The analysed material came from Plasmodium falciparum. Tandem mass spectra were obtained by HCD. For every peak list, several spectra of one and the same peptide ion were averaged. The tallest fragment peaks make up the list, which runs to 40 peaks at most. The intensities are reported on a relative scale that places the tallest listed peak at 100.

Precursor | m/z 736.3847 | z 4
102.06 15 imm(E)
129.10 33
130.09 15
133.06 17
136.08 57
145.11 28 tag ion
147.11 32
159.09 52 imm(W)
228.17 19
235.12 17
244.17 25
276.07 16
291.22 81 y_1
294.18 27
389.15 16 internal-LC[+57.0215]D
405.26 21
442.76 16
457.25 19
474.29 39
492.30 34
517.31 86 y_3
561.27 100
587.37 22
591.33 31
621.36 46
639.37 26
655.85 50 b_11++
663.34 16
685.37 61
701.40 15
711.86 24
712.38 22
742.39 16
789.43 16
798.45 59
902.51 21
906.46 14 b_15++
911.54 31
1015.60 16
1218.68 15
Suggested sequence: [+144.1021]-ITRPTDVPDNGLLC[+57.0215]DLLWSDPEK[+144.1021]
Match confidence: toss-up, 60%
Next best: anything else [toss-up, 40%]